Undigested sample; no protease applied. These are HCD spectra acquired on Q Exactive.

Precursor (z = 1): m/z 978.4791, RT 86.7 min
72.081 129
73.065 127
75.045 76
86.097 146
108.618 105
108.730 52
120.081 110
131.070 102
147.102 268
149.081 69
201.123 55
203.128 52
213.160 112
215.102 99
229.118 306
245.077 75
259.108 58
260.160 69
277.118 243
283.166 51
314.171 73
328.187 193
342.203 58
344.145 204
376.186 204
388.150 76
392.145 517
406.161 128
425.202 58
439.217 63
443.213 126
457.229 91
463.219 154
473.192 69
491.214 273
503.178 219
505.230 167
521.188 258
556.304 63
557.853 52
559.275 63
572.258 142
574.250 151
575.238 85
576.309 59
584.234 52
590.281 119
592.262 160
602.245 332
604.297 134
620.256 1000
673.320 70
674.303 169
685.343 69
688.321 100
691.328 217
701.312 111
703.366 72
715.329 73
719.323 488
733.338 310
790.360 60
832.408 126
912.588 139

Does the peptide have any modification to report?
Modifications to report: none.

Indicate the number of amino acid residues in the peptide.
Residues: 9.

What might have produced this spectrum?
VEFEDVLGA
Conf.: very high
Also possible: none

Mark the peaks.
260.160 (y3) | 229.118 (b2) | 376.186 (b3) | 505.230 (b4) | 620.256 (b5) | 719.323 (b6) | 832.408 (b7) | 602.245 (b5-H2O) | 701.312 (b6-H2O) | 201.123 (a2) | 592.262 (a5) | 691.328 (a6) | 328.187 (internal DVL) | 344.145 (internal EDV) | 388.150 (internal EFE-H2O) | 392.145 (internal FED) | 406.161 (internal EFE) | 457.229 (internal EDVL) | 491.214 (internal FEDV) | 521.188 (internal EFED) | 72.081 (imm V) | 86.097 (imm L/I) | 120.081 (imm F)

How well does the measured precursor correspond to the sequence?
m/z (calc) = 978.4779; error = +1.3 ppm.

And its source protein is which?
Heterogeneous nuclear ribonucleoprotein L (HNRNPL, P14866), residues 142 to 150.

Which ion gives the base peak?
Ion: b5. m/z: 620.256. Corresponds to the first 5 residues (VEFED), charge 1+.